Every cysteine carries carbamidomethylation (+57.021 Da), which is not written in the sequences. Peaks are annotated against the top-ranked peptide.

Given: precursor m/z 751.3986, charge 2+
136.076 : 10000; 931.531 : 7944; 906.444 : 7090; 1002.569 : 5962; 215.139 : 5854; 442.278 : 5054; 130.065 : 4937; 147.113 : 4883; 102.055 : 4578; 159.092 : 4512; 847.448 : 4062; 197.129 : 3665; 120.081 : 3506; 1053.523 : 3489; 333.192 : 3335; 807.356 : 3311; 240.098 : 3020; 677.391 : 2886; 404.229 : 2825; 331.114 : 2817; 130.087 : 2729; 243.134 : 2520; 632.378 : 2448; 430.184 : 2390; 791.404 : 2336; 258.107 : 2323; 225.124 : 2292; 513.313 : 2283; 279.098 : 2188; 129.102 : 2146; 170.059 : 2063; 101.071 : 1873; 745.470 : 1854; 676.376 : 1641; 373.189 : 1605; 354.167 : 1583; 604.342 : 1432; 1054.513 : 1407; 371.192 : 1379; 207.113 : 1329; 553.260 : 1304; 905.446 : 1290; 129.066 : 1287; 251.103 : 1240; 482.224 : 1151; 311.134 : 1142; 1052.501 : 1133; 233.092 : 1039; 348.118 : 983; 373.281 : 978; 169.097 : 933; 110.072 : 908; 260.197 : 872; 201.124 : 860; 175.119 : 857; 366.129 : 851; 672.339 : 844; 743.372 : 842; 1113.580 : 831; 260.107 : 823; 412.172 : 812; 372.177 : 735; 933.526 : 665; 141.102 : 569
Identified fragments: 147.11 [y1 +K], 260.20 [y2 +I], 373.28 [y3 +L], 632.38 [y5 +MQ], 745.47 [y6 +I], 931.53 [y8 +GE], 1002.57 [y9 +A], 243.13 [b2 +EL], 372.18 [b3 +E], 129.10 [y1-H2O], 130.09 [y1-NH3], 225.12 [b2-H2O], 354.17 [b3-H2O], 482.22 [b4-H2O], 553.26 [b5-H2O], 102.06 [a1], 215.14 [a2], 240.10 [int AGE-H2O], 258.11 [int AGE], 371.19 [int LEQ], 373.19 [int IMQ], 101.07 [imm Q]
Leading candidate: ELEQAGEIMQLIK
Confidence: 99%
Formula: C65H112N16O22S; Bonds covered: 9 of 12; Source protein: Nucleoporin (Tb11.02.0270, Q386P3); Observed mass: 1500.783 Da; Order taken from the database: E1-L2, G6-E7, M9-Q10

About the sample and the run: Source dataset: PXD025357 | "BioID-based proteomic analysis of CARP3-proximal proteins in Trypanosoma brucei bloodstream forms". Source species: Trypanosoma brucei. Sample conditions: material: cells; time: bloodstream form. The proteins underwent trypsin digestion. Recorded on Q Exactive. Where isotope peaks gave a fragment's charge, it was converted to its singly charged m/z.